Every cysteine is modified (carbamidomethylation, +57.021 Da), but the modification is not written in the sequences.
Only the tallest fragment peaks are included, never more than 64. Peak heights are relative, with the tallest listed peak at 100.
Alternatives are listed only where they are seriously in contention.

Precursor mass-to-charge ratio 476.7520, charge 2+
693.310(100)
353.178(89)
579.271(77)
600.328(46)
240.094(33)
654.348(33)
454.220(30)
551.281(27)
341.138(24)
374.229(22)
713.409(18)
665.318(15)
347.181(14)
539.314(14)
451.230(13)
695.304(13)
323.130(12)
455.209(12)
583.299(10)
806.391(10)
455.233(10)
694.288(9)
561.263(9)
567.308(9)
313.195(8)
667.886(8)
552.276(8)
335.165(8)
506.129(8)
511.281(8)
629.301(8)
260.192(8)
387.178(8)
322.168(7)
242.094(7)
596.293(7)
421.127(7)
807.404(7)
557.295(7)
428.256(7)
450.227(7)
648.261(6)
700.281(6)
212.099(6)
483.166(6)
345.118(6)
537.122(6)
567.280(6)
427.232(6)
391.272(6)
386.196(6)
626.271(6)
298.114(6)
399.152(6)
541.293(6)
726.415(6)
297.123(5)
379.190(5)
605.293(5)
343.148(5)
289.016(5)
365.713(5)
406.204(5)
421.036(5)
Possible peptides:
* QE(-18.01)LPENLK: 90%
PTMs: dehydration on E2; Elemental formula: C42H69N11O14; Theoretical neutral mass: 951.5025 Da; Precursor mass error: -13.7 ppm; Bonds covered: 6 of 7; Precursor neutral mass: 951.489 Da; Order taken from the database: Q1-E2
Ion assignments:
- a2, 212.10
- b2, 240.09
- y2, 260.19
- internal PEN-H2O, 323.13
- b3-H2O, 335.17
- internal PEN, 341.14
- b3, 353.18
- y3, 374.23
- b4, 450.23
- internal LPEN, 454.22
- b5-H2O, 561.26
- b5, 579.27
- y5-NH3, 583.30
- y5, 600.33
- a6, 665.32
- b6, 693.31
- y6, 713.41
- b7, 806.39
- y7-NH3, 807.40

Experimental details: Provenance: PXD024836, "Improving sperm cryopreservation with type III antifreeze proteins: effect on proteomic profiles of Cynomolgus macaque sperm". Recorded for this sample: organism: Macaca fascicularis; material: sperm. The proteins had been digested by trypsin. Which instrument? timsTOF Pro.